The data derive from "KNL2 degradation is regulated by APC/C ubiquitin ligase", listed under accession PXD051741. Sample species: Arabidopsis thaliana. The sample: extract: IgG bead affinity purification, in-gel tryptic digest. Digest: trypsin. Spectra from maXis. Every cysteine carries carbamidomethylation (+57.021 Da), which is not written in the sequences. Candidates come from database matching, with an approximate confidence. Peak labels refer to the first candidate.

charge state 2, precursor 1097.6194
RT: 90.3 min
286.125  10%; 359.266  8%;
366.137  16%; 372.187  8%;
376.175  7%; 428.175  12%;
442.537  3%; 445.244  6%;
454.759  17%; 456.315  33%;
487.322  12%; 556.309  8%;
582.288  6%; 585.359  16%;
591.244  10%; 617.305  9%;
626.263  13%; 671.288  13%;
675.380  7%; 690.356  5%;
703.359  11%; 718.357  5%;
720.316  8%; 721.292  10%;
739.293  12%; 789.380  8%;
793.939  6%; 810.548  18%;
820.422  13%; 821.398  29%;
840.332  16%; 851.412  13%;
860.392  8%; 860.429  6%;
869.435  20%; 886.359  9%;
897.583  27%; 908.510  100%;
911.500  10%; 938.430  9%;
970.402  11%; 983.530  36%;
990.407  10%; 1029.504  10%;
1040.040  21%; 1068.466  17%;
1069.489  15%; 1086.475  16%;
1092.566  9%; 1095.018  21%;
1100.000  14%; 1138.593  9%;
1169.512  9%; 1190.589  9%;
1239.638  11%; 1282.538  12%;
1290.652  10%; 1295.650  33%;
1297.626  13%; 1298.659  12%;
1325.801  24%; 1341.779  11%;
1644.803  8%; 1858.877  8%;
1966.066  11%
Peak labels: {"y3": 359.266, "b4": 428.175, "y4": 487.322, "y7": 810.548, "b8-H2O": 851.412, "b8": 869.435, "y8": 897.583, "y12": 1325.801}
Candidates, best first: {"NPDTISQISDLLSPLIQLVK": 0.90}
Modifications: none; Chemical formula: C98H168N24O32; Calculated mass: 2193.2256 Da; Precursor error: -0.6 ppm; Intensity explained: 15%; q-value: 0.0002; Precursor neutral mass: 2193.224 Da; Stretches of unproven order: N1-T4, I5-I8, S9-L12, P14-I16, L18-K20